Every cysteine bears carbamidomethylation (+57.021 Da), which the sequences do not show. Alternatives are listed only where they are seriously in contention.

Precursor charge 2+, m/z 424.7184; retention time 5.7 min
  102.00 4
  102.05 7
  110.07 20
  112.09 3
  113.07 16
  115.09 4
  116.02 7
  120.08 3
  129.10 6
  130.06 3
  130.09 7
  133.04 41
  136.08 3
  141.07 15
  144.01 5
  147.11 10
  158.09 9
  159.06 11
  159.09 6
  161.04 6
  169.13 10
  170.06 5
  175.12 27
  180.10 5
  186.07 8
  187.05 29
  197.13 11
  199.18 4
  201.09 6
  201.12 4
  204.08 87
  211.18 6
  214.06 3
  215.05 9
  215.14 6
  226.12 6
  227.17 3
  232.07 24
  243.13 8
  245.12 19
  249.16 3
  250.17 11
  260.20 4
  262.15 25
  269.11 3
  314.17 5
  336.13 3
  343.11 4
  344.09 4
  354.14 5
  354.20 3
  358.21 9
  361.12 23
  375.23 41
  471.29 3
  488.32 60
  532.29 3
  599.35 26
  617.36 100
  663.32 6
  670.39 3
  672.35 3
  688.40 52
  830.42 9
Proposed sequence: CAELLSR
Est. probability: 0.99
Mods: only the fixed ones
Calculated monoisotopic mass: 847.4222 Da
Error: +0.1 ppm
Bonds covered: 6 of 6
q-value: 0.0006
Precursor neutral mass: 847.422 Da
Residues the ladder does not order: none
Labelled peaks:
  102.00 4 <?>
  102.05 7 <Imm-E>
  110.07 20 <?>
  112.09 3 <Imm-R-NH3>
  113.07 16 <?>
  115.09 4 <?>
  116.02 7 <?>
  120.08 3 <?>
  129.10 6 <?>
  130.06 3 <?>
  130.09 7 <?>
  133.04 41 <a1+>
  136.08 3 <?>
  141.07 15 <?>
  144.01 5 <?>
  147.11 10 <?>
  158.09 9 <y1-NH3+>
  159.06 11 <?>
  159.09 6 <?>
  161.04 6 <?>
  169.13 10 <?>
  170.06 5 <?>
  175.12 27 <y1+>
  180.10 5 <?>
  186.07 8 <?>
  187.05 29 <?>
  197.13 11 <?>
  199.18 4 <LL-CO internal>
  201.09 6 <AE internal>
  201.12 4 <LS internal>
  204.08 87 <a2+>
  211.18 6 <?>
  214.06 3 <b2-H2O+>
  215.05 9 <?>
  215.14 6 <EL-CO internal>
  226.12 6 <?>
  227.17 3 <LL internal>
  232.07 24 <b2+>
  243.13 8 <EL internal>
  245.12 19 <y2-NH3+>
  249.16 3 <?>
  250.17 11 <?>
  260.20 4 <?>
  262.15 25 <y2+>
  269.11 3 <?>
  314.17 5 <AEL internal>
  336.13 3 <?>
  343.11 4 <b3-H2O+>
  344.09 4 <?>
  354.14 5 <?>
  354.20 3 <?>
  358.21 9 <y3-NH3+>
  361.12 23 <b3+>
  375.23 41 <y3+>
  471.29 3 <y4-NH3+>
  488.32 60 <y4+>
  532.29 3 <?>
  599.35 26 <y5-H2O+>
  617.36 100 <y5+>
  663.32 6 <?>
  670.39 3 <y6-H2O+>
  672.35 3 <?>
  688.40 52 <y6+>
  830.42 9 <?>

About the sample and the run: Enzyme: trypsin. Run on Orbitrap Fusion Lumos.